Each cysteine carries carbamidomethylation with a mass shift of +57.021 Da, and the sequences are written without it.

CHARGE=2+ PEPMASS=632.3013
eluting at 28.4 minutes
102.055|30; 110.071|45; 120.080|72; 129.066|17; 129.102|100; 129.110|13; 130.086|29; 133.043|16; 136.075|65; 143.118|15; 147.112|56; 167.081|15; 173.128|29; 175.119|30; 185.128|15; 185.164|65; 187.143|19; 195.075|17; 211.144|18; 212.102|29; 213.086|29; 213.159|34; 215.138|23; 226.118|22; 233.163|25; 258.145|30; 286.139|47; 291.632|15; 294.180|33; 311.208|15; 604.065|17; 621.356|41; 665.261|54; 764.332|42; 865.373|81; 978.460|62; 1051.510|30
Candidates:
#1 DGILTVSCENR | 99%
Elemental formula: C50H86N16O20S; Mass error: -3.5 ppm; Intensity explained: 30%; Source protein: SLIT and NTRK-like protein 5 (SLITRK5, O94991); Neutral mass: 1262.588 Da; Residues whose order the peaks leave open: D1-I3, S7-N10
Peak assignments:
- E immonium, 102.055
- C(cam) immonium, 133.043
- y1+, 175.119
- a3+, 258.145
- b3+, 286.139
- y5+, 665.261
- y6+, 764.332
- y7+, 865.373
- y8+, 978.460

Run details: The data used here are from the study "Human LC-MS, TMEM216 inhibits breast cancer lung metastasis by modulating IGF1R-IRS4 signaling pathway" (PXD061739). The sample originates from Homo sapiens. The study examines how TMEM216 restrains breast cancer lung metastasis through IGF1R-IRS4 signaling. To find TMEM216-associated proteins, Flag-tagged TMEM216 was expressed in 293FT cells, affinity-purified, and the eluate was resolved by SDS-PAGE and analyzed by mass spectrometry. Only a single run is deposited. Sample conditions: strain: 293FT; material: cells; genotype: Flag-TMEM216 expression; treatment: Flag pull-down, bait TMEM216; extract: anti-Flag affinity eluate, SDS-PAGE gel band. Proteolysis was carried out with trypsin. Instrument: Q Exactive, HCD.